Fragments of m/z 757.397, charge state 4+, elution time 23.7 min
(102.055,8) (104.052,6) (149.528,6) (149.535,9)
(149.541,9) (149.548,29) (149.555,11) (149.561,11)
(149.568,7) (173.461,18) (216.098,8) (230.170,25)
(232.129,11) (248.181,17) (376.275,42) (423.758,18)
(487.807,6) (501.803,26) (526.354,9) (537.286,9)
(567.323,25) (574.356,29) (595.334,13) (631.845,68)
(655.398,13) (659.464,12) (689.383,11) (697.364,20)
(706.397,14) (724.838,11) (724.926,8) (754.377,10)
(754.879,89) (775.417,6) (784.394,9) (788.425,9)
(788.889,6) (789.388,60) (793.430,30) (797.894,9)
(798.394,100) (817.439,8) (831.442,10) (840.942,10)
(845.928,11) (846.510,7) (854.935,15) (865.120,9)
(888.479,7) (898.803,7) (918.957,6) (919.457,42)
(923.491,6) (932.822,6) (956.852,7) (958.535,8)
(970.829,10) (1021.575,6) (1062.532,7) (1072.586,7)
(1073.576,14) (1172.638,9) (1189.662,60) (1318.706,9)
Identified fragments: 102.06 = immonium E | 104.05 = immonium M | 216.10 = TN internal | 230.17 = whole tag | 232.13 = y2 | 423.76 = b4^2 | 501.80 = b6^2 | 526.35 = PAK[+229.1629] internal | 567.32 = b7^2 | 595.33 = y9^2 | 631.85 = b8^2 | 655.40 = EPAK[+229.1629] internal | 697.36 = b9^2 | 754.88 = b10^2 | 788.43 = b16^3 | 789.39 = b11-18^2 | 798.39 = b11^2 | 831.44 = b17^3 | 845.93 = b12-18^2 | 846.51 = b4 | 854.94 = b12^2 | 865.12 = b18^3 | 898.80 = b19^3 | 919.46 = b13^2 | 1021.58 = y7 | 1062.53 = y17^2 | 1172.64 = y9-17 | 1189.66 = y9 | 1318.71 = y10
Peptide call: [+229.1629]-SGK[+229.1629]DGVMEMN[+0.9840]SIEPAK[+229.1629]ETTTNV
Certainty: 98%
Modified residues: a TMT 6/10/11-plex tag on the N-terminus, a TMT 6/10/11-plex tag on K3, deamidation on N10 and a TMT 6/10/11-plex tag on K16; Elemental formula: C119[13C]12H219N28[15N]3O45S2; Calculated mass: 3025.5556 Da; Species: Homo sapiens

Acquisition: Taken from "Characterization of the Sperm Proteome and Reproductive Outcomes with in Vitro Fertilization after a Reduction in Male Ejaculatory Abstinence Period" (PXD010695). Material from Homo sapiens was analysed. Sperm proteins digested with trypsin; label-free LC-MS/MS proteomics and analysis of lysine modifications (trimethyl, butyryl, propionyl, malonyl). The sample: material: sperm from semen; clinical group: normal. Proteins were digested with trypsin. Fragmentation was carried out by HCD, with Orbitrap Fusion as the instrument.